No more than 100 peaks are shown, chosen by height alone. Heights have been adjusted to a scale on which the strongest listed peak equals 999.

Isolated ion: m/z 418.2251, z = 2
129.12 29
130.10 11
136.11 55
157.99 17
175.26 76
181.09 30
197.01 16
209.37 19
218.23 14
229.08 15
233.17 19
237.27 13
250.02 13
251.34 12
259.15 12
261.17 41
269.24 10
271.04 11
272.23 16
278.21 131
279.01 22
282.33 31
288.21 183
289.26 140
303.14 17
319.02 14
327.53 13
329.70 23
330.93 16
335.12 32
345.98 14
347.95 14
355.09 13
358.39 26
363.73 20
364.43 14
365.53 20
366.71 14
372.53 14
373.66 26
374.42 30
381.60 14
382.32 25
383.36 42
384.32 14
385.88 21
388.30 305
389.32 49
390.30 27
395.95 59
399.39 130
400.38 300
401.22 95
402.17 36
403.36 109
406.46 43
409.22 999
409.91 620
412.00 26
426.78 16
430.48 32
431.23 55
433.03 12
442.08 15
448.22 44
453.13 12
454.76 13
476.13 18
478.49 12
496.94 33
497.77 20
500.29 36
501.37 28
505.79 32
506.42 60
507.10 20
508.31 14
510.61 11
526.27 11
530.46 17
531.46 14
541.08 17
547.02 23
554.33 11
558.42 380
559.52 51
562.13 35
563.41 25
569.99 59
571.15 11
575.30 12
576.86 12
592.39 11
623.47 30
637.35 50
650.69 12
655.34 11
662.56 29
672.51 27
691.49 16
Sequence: YNGLVNR (confidence 99%)
Mods: none; Molecular formula: C36H58N12O11; Calculated monoisotopic mass: 834.4348 Da; Observed mass: 834.436 Da; Residues whose order the peaks leave open: none
Matched peaks: p-H2O++ = 409.22; y5 = 558.42; y3 = 388.30; y2 = 289.26; b2 = 278.21; y1 = 175.26; b4-NH3 = 431.23; y5 M+1 = 559.52; y3 M+1 = 389.32; b4 = 448.22; b2-NH3 = 261.17; b3 = 335.12; y6 = 672.51

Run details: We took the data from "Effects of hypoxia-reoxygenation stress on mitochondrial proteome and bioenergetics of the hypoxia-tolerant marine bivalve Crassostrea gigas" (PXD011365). Organism: Magallana gigas. Gill mitochondria isolated; total proteins separated by 1D PAGE and in-gel trypsin digested (LTQ Orbitrap Classic), or phosphoproteins enriched with Pro-Q Diamond, short 1D PAGE cleanup, in-gel digestion, StageTips; C18 nanoLC, data-dependent CID MS/MS on LTQ Orbitrap Velos. Experimental condition: material: gill mitochondria. Digestion: trypsin. The spectra were recorded with CID fragmentation. Fragment m/z values are accurate only to about 0.5.